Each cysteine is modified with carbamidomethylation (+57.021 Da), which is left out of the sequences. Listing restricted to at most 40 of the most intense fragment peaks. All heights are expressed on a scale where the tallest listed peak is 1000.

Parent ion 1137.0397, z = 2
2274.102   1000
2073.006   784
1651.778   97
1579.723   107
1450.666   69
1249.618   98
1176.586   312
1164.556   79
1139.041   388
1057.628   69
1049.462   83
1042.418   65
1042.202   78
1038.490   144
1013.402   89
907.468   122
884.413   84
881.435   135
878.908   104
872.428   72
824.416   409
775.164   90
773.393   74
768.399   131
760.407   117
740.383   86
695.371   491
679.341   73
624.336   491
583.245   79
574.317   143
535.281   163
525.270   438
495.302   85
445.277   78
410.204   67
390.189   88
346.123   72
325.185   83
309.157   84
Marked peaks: 325.185 [int(PVQ)] | 445.277 [y(5)] | 525.270 [b(5)] | 574.317 [y(6)] | 624.336 [b(6)] | 695.371 [b(7)] | 760.407 [y(7)] | 824.416 [b(8)] | 881.435 [b(9)] | 907.468 [y(8)] | 1176.586 [y(11)] | 2073.006 [y(20)]
Peptide matches:
* AQ(deam)PVQVAEGSEPDGFWEALGGK, 80%
* AQPVQ(deam)VAEGSEPDGFWEALGGK, 15%
Organism: Homo sapiens
Measured neutral mass: 2272.065 Da

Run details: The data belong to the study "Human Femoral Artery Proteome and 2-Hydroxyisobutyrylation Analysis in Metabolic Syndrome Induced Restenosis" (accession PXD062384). The sample under study is from Homo sapiens. The study examines how metabolic syndrome relates to restenosis after stenting in peripheral arterial disease, profiling the proteome and lysine 2-hydroxyisobutyrylation (Khib) in human femoral artery tissue. Whole-proteome and Khib-modified peptide analyses were performed on restenotic vessels from patients with and without metabolic syndrome. Proteolytic enzyme: trypsin. What were the spectra measured on? timsTOF Pro. Processing: isotope clusters collapsed and converted to charge 1; other peaks left as measured.